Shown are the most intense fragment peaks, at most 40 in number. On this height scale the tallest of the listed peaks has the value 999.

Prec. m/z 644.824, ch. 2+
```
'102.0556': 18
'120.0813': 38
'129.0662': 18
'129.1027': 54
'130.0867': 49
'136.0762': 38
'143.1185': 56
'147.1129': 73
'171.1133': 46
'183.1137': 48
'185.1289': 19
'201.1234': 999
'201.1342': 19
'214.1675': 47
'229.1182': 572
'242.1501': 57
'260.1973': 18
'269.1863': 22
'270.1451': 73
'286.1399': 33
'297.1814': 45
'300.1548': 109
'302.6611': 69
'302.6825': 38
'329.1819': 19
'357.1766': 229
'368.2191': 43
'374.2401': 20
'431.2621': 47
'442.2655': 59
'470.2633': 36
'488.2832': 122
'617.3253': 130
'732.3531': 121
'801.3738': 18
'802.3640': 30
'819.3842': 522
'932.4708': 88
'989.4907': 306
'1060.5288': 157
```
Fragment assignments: 147.1129: y1 +K, 260.1973: y2 +L, 374.2401: y3 +N, 431.2621: y4 +G, 488.2832: y5 +G, 617.3253: y6 +E, 732.3531: y7 +D, 819.3842: y8 +S, 932.4708: y9 +L, 989.4907: y10 +G, 1060.5288: y11 +A, 229.1182: b2 +DL, 300.1548: b3 +A, 357.1766: b4 +G, 470.2633: b5 +L, 129.1027: y1-H2O, 130.0867: y1-NH3, 802.3640: y8-NH3, 201.1234: a2, 329.1819: a4, 442.2655: a5, 129.0662: internal AG, 143.1185: internal GL-CO, 171.1133: internal GL, 185.1289: internal LA, 242.1501: internal LAG, 102.0556: immonium E
Call: DLAGLSDEGGNLK [about even]; or DLAGLSDEGGNIK [about even]
Measured neutral mass: 1287.633 Da

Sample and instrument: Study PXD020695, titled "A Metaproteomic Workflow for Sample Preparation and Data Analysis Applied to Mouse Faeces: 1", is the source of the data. The sample: organism: mouse gut metagenome; material: faeces. Digestion enzyme: trypsin. Acquired on Q Exactive HF with HCD.